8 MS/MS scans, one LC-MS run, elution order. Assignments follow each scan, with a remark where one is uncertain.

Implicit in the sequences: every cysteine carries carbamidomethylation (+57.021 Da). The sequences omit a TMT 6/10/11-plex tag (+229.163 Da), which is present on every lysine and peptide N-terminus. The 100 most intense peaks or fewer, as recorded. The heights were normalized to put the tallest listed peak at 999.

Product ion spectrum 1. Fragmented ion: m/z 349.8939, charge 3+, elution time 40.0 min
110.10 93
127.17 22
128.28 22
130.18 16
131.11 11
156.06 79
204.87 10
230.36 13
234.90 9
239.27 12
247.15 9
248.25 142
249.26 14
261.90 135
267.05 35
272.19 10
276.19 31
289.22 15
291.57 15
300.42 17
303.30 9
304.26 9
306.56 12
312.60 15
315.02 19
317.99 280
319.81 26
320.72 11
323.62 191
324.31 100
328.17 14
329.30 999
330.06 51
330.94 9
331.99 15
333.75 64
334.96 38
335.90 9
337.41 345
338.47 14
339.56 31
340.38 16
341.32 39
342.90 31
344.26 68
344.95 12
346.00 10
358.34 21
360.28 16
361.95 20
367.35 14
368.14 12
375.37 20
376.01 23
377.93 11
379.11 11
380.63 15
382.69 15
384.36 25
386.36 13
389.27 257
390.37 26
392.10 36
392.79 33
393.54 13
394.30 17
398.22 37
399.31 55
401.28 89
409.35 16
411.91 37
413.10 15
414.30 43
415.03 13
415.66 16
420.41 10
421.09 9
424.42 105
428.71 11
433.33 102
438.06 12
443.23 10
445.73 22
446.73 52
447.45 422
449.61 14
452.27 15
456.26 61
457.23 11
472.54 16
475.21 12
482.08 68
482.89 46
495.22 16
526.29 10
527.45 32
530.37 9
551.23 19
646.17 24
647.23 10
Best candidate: unassigned

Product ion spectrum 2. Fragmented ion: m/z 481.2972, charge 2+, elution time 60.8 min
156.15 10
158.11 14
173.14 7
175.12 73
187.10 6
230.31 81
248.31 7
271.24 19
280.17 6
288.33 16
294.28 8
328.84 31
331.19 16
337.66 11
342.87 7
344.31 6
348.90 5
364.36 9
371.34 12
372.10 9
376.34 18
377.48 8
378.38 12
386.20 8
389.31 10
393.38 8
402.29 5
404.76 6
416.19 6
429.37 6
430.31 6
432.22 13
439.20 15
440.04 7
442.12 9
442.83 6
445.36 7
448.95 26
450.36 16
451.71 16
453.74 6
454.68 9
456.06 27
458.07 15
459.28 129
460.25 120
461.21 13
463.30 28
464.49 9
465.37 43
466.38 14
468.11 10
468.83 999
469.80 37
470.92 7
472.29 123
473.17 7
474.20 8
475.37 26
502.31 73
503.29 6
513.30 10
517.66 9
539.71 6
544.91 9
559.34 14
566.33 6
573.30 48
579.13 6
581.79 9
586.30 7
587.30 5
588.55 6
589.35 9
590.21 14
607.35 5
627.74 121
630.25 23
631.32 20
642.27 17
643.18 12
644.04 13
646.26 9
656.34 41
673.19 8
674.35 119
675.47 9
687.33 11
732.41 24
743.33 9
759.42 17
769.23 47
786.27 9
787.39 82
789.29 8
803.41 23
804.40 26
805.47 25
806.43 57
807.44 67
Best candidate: no peptide assigned

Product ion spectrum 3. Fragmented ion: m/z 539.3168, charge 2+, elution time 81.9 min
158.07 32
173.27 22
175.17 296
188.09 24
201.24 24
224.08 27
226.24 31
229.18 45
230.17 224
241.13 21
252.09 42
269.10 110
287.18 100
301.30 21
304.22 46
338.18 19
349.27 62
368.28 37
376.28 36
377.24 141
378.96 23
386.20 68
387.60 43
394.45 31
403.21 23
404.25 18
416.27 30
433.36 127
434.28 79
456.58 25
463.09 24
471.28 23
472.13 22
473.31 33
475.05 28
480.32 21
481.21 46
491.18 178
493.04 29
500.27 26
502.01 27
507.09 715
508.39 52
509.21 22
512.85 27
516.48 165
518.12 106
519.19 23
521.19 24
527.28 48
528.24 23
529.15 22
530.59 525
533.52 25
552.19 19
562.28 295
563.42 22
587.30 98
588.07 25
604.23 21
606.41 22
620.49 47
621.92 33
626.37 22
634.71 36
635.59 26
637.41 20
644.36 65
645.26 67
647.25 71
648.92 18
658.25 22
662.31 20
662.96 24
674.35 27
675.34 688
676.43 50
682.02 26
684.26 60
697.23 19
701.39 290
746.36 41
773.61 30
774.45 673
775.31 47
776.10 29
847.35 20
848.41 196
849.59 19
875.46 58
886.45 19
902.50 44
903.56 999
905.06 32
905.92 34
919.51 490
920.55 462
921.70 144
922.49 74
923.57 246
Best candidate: FNALVER (highly likely, 95%)
Formula: C46[13C]4H81N12[15N]O13
Theoretical neutral mass: 1076.6181 Da
Precursor error: +0.8 ppm
Share of listed intensity explained: 49%
Bond coverage: 6 of 6
What each peak is: b6 (903.56); b4 (675.34); b5 (774.45); prec-H2O++ (530.59); y1 (175.17); b3 (562.28); y6 (701.39); b2 (491.18); y4 (516.48); b1 (377.24); y2-NH3 (287.18); y5 (587.30); y3-NH3 (386.20); a1 (349.27); b4 iso1 (676.43); b5 iso1 (775.31); y2 (304.22); b2-H2O (473.31); y1-NH3 (158.07); y3 (403.21); b3 iso1 (563.42); b6-NH3 (886.45)

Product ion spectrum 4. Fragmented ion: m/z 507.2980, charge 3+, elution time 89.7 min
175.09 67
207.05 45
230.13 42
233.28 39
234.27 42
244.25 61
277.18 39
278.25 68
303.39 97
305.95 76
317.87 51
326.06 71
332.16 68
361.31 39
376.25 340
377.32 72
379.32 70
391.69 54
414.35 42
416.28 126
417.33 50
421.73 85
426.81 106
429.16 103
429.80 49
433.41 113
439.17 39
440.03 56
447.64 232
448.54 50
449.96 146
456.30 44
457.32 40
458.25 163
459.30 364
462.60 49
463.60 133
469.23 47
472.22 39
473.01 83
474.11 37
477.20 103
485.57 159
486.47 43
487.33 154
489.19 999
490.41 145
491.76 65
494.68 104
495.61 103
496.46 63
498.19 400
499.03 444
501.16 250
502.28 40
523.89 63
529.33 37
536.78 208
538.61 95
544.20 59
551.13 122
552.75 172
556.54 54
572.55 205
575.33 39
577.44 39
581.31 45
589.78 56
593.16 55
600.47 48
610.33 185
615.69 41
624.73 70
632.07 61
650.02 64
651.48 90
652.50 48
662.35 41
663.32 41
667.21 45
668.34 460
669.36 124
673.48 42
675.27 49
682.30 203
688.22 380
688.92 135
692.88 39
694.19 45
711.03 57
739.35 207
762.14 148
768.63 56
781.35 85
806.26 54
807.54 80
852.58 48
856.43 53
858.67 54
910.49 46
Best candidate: DLPLIEGHLQR (highly likely, 90%)
Formula: C65[13C]4H115N18[15N]O19
Theoretical neutral mass: 1518.8721 Da
Precursor error: +0.0 ppm
Share of listed intensity explained: 16%
Bond coverage: 6 of 10
What each peak is: b4 (668.34); y6 (739.35); y5 (610.33); b8++ (552.75); b2 (458.25); y3 (416.28); b4 iso1 (669.36); y7++ (426.81); b5 (781.35); y1 (175.09); b6 (910.49)

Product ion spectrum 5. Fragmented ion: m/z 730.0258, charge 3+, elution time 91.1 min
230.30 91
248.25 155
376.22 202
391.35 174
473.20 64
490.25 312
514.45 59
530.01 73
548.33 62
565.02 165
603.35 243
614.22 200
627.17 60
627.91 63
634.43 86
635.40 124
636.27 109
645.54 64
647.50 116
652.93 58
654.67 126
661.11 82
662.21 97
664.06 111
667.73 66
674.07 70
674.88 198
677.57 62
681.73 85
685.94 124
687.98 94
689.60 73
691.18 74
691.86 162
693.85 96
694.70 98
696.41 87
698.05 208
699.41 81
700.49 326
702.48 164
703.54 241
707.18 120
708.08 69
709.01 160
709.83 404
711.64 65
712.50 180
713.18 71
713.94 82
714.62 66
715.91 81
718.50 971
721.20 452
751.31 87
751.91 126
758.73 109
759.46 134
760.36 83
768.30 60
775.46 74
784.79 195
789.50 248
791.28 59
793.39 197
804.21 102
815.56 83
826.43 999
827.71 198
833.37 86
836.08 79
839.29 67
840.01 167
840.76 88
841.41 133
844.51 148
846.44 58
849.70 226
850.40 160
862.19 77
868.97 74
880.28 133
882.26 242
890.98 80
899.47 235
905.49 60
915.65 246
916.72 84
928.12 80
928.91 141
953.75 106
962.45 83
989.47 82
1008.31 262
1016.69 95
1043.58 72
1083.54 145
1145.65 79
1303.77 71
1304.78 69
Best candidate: QYNSGTYNNQWIVTDR (highly likely, 90%)
Formula: C93[13C]4H143N26[15N]O31
Theoretical neutral mass: 2187.0548 Da
Precursor error: +0.4 ppm
Share of listed intensity explained: 15%
Bond coverage: 7 of 15
What each peak is: b10++ (700.49); y4 (490.25); y6 (789.50); y5 (603.35); b13++ or y7-H2O (899.47); b11++ (793.39); y3 (391.35); b6 (880.28); b3 (635.40); y9 (1145.65); b7 (1043.58); y4-NH3 (473.20)

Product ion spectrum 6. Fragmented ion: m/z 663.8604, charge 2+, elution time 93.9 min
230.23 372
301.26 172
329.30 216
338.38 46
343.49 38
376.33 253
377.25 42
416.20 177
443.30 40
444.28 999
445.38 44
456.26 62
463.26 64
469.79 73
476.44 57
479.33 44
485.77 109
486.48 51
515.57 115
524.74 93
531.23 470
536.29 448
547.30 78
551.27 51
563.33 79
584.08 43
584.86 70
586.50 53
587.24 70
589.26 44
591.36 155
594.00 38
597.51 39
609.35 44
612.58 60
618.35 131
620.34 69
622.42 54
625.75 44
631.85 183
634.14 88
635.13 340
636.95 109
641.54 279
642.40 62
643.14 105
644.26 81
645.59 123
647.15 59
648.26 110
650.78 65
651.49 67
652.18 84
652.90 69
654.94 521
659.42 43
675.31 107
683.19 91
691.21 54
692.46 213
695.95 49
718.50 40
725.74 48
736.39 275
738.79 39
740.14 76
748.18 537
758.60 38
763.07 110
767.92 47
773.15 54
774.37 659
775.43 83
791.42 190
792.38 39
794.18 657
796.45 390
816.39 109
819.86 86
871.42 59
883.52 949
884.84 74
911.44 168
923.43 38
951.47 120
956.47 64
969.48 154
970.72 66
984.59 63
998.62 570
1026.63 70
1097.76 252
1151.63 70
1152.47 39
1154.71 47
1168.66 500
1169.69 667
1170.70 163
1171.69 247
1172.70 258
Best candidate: ADDLFCK (more likely than not, 80%); alternatively other (less likely, 20%)
What each peak is: prec-H2O++ (654.94); b3 (531.23); y2 (536.29); y4 (796.45); y1 (376.33); b5 (791.42); b2 (416.20); b1 (301.26); y5 (911.44); b6 (951.47); y6 (1026.63); y5++ (456.26); y1 iso1 (377.25); b5 iso1 (792.38); a6 (923.43)

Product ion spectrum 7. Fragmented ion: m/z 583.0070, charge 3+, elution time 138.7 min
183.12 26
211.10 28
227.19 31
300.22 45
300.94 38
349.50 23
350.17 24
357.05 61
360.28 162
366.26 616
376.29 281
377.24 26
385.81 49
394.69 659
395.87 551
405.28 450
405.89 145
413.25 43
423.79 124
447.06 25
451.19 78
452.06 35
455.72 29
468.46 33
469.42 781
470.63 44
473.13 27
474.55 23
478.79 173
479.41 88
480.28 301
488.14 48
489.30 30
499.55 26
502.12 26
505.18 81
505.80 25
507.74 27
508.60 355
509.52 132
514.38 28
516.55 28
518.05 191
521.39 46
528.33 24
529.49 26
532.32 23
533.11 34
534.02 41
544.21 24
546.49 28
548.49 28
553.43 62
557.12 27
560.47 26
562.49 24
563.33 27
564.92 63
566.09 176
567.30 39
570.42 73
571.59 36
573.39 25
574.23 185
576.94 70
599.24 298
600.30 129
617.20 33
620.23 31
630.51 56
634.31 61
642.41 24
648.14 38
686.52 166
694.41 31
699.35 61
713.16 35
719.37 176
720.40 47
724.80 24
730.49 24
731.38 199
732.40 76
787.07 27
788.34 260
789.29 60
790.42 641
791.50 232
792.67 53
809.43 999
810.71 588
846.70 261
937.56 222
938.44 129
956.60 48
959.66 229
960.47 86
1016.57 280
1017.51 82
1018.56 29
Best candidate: LDALGFLGPEEK (almost certain, 98%)
Formula: C75[13C]8H133N15[15N]2O23
Theoretical neutral mass: 1745.9969 Da
Precursor error: +1.3 ppm
Share of listed intensity explained: 33%
Bond coverage: 8 of 11
What each peak is: y5++ (394.69); y4++ (366.26); b8++ (508.60); b7++ (480.28); y1 (376.29); b8 (1016.57); b6 (846.70); y5 (788.34); b7 (959.66); y4 (731.38); b11++ (686.52); b6++ (423.79); b7 iso1 (960.47); b8 iso1 (1017.51); y2 (505.18); y4 iso1 (732.40); b5 (699.35); y3 (634.31); y5 iso1 (789.29); y1 iso1 (377.24); b4 (642.41)

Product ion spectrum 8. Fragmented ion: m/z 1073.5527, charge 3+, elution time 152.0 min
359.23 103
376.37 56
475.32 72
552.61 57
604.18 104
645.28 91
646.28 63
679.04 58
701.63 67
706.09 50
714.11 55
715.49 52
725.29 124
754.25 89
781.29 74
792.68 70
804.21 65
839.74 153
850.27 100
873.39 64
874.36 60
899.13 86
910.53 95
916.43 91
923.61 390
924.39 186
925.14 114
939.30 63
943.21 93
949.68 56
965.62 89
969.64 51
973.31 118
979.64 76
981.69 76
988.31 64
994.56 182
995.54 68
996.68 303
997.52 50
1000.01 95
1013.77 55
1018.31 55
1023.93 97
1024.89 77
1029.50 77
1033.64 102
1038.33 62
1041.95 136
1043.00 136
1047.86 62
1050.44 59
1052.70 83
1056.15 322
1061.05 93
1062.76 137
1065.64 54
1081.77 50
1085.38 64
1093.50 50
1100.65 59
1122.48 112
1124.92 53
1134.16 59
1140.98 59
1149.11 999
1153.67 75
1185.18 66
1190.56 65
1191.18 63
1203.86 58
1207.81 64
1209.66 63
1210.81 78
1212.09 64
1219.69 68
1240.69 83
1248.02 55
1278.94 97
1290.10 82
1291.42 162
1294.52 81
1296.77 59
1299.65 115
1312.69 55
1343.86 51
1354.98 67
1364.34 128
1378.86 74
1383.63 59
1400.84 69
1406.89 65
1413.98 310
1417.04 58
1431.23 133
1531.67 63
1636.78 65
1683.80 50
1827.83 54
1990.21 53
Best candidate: unidentified

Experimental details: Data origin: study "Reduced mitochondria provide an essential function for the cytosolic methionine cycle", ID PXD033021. The specimen is from Paratrimastix pyriformis. Conditions of this sample: material: cells; tmt channels: differential centrifugation subcellular fractions (LOPIT). Peptides were produced with trypsin as the protease. MS2 spectra: CID, acquired on Orbitrap Fusion. Fragments were measured at unit resolution, so match them within 0.5 m/z.